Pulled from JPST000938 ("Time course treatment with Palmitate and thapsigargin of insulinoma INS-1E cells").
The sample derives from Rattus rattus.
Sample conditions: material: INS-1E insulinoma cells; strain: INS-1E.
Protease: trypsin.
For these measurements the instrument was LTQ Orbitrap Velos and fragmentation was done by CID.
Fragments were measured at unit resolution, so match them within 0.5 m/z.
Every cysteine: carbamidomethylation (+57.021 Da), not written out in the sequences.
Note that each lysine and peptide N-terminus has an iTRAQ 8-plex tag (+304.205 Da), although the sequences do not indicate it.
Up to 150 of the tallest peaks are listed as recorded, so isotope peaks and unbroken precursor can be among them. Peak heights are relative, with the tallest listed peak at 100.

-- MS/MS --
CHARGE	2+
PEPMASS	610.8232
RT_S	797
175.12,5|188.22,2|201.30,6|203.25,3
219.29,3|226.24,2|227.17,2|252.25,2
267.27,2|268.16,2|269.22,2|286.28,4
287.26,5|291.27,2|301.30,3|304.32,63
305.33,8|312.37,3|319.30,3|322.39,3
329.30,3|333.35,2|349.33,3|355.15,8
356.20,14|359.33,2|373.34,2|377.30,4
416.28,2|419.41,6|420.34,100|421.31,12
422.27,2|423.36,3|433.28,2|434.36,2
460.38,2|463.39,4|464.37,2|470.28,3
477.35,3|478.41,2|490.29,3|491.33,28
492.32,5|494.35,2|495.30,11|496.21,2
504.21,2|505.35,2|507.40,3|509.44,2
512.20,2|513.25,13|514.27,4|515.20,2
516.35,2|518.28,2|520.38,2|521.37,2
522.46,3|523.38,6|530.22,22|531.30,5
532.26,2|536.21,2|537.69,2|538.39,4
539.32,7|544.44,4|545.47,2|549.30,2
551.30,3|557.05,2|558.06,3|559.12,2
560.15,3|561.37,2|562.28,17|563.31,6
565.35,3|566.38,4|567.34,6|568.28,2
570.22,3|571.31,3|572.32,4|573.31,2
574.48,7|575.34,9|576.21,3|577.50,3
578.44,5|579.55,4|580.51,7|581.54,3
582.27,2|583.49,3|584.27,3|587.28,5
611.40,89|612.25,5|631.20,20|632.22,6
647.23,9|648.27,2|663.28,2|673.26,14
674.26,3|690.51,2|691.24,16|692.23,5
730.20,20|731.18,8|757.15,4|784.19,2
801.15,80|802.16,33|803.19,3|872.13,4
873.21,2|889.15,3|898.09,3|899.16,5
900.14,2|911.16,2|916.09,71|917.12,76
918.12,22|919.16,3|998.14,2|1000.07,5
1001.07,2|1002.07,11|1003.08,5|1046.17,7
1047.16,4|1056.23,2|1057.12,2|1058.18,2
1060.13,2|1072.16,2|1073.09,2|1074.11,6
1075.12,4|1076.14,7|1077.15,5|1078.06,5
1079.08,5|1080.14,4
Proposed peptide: DAVTPEER (confident, 99%)
Precursor error: -2.7 ppm
Cleavages seen: 6 of 7
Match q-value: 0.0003
Protein: Cyanocobalamin reductase / alkylcobalamin dealkylase (Mmachc, A0ABK0L018)
Protein positions: 207-214
Residues whose order the peaks leave open: P5-E6
What each peak is: 175.12 (y1); 304.32 (y2); 420.34 (b1); 421.31 (b1 isotope); 491.33 (b2); 492.32 (b2 isotope); 513.25 (y4-NH3); 514.27 (y4-NH3 isotope); 530.22 (y4); 531.30 (y4 isotope); 562.28 (a3); 572.32 (b3-H2O); 631.20 (y5); 632.22 (y5 isotope); 673.26 (b4-H2O); 674.26 (b4-H2O isotope); 691.24 (b4); 692.23 (b4 isotope); 730.20 (y6); 731.18 (y6 isotope); 801.15 (y7); 802.16 (y7 isotope); 917.12 (b6); 918.12 (b6 isotope)